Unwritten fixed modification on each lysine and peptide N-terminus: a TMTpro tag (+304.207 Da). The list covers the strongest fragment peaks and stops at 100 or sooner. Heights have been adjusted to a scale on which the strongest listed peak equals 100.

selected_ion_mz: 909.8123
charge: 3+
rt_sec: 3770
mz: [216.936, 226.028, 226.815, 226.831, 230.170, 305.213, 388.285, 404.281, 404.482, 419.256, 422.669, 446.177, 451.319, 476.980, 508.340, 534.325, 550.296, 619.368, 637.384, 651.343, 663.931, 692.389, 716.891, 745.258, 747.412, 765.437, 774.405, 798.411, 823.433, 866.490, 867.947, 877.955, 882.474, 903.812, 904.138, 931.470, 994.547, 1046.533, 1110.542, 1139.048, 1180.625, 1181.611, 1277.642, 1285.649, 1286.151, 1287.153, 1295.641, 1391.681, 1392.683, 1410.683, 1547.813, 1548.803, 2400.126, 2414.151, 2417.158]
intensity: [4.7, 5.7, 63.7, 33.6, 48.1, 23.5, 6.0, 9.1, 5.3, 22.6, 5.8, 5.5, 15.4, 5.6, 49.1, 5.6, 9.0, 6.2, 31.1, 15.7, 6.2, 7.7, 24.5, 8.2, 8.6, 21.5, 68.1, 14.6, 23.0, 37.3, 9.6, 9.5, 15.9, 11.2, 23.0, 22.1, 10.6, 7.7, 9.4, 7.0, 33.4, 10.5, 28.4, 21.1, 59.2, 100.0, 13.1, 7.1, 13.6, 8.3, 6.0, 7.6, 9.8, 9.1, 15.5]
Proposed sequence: NMTFSKDDWQTQEGK
Certainty: secure
PTMs: only the fixed ones
Precursor mass error: -0.2 ppm
Bond coverage: 13 of 14
Peak identities: b8 2+ (774.405); y2 (508.340); y5 (866.490); y7 (1180.625); y3 (637.384); y8-H2O (1277.642); b7 2+ (716.891); cleaved tag (305.213); precursor-NH3 3+ (904.138); b1 (419.256); b10 2+ (931.470); y4 (765.437); b3 (651.343); y1 (451.319); b4 (798.411); y9-H2O (1392.683); y8 (1295.641); precursor-H2O 3+ (903.812); y6 (994.547); b13 2+ (1110.542); b2 (550.296); y9 (1410.683); b14 2+ (1139.048); y3-H2O (619.368); b8 (1547.813)

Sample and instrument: The protein sample was treated with trypsin for digestion. The spectra were recorded on Orbitrap Fusion Lumos.